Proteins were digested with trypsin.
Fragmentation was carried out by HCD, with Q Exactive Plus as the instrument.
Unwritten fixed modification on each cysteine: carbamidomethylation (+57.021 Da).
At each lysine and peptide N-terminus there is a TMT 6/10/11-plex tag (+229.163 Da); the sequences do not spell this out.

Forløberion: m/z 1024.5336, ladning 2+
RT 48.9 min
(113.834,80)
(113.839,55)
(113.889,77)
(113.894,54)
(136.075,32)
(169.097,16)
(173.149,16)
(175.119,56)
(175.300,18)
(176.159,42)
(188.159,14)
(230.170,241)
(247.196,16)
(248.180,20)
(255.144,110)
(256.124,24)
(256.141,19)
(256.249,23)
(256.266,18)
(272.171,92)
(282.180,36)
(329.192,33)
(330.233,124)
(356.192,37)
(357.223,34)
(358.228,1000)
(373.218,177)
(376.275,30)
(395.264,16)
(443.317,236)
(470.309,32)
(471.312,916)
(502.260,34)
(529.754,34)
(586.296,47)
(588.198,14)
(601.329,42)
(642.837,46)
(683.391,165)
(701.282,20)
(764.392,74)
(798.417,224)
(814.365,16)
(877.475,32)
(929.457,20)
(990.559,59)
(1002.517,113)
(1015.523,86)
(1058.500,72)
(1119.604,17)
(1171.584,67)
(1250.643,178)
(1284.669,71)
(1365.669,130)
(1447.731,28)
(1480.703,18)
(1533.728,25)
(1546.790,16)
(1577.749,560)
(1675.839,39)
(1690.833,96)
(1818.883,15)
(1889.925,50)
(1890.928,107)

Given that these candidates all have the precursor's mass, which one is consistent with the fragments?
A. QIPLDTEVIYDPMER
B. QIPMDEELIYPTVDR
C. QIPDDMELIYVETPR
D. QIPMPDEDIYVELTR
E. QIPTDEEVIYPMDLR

C
How many b and y ions does each candidate match? 6 for A, 6 for B, 25 for C, 6 for D and 6 for E.

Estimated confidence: almost certain
Fragment annotation: 175.12 = y1+ +R, 272.17 = y2+ +P, 373.22 = y3+ +T, 502.26 = y4+ +E, 601.33 = y5+ +V, 764.39 = y6+ +Y, 877.48 = y7+ +I, 990.56 = y8+ +L, 1119.60 = y9+ +E, 1250.64 = y10+ +M, 1365.67 = y11+ +D, 1480.70 = y12+ +D, 1577.75 = y13+ +P, 1690.83 = y14+ +I, 358.23 = b1+ +Q, 471.31 = b2+ +I, 683.39 = b4+ +PD, 798.42 = b5+ +D, 929.46 = b6+ +M, 1058.50 = b7+ +E, 1171.58 = b8+ +L, 1284.67 = b9+ +I, 1447.73 = b10+ +Y, 1546.79 = b11+ +V, 1675.84 = b12+ +E, 255.14 = y2-NH3+, 356.19 = y3-NH3+, 330.23 = a1+, 443.32 = a2+, 1015.52 = precursor-H2O++, 588.20 = int(PDDME), 701.28 = int(PDDMEL), 136.08 = Y immonium, 230.17 = tag ion